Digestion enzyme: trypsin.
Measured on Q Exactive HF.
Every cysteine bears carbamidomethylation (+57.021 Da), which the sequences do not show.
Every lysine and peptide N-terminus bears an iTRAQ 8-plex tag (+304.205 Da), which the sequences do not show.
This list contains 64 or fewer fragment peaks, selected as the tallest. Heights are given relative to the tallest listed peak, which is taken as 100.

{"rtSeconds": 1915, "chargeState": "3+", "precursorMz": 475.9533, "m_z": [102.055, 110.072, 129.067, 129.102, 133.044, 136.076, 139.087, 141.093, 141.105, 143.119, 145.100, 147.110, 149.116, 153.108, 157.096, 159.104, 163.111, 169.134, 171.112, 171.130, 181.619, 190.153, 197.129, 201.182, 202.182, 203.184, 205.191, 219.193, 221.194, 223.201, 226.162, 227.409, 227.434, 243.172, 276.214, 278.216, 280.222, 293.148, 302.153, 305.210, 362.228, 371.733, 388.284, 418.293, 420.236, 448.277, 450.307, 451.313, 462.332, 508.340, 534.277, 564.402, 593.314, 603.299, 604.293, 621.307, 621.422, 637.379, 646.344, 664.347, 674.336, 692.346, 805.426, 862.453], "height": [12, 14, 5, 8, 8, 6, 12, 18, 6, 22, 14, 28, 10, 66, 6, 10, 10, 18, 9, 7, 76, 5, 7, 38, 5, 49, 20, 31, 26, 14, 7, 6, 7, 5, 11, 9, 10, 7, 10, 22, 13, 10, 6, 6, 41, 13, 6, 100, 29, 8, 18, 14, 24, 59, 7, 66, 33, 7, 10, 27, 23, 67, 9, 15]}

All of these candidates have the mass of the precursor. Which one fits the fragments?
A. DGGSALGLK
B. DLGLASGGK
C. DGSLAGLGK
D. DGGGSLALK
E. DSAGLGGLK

Option A.

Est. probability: 0.99
Labelled peaks:
m/z 226.162: y1++
m/z 305.210: cleaved tag
m/z 420.236: b1+
m/z 451.313: y1+
m/z 534.277: b3+
m/z 564.402: y2+
m/z 593.314: a4+
m/z 603.299: b4-H2O+
m/z 621.307: b4+
m/z 621.422: y3+
m/z 664.347: a5+
m/z 674.336: b5-H2O+
m/z 692.346: b5+
m/z 805.426: b6+
m/z 862.453: b7+